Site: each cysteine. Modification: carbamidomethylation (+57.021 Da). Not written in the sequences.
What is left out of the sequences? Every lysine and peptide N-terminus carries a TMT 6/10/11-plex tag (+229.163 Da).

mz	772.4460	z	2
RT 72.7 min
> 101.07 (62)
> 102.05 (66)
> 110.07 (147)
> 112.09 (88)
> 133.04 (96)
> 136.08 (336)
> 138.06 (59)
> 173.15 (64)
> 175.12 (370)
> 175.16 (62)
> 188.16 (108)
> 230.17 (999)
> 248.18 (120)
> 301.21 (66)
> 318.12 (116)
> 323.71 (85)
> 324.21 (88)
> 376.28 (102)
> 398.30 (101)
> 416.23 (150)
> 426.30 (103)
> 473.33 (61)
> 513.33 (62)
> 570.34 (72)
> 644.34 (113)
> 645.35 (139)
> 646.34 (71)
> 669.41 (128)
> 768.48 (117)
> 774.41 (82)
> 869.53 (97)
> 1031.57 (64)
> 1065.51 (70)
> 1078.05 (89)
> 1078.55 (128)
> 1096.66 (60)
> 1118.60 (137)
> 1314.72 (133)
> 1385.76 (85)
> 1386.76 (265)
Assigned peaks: y1 +R 175.12, y9 1031.57, y10 +S 1118.60, b3 +PVS 513.33, b4 +G 570.34, b5 +V 669.41, b6 +V 768.48, b7 +T 869.53, b9 +IN 1096.66, y2-NH3 318.12, a2 398.30, imm. R-NH3 112.09, imm. C(cam) 133.04, cleaved tag 230.17
Possible identities:
1. PVSGVVTINICR | very strong
Monoisotopic mass: 1542.8755 Da
Precursor error: +1.3 ppm
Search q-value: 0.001
Neutral mass: 1542.877 Da

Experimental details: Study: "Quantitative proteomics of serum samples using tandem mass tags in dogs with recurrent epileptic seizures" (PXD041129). Species: Canis lupus. Recorded for this sample: material: serum. Proteins were digested with trypsin. Mass spectrometer used: Q Exactive.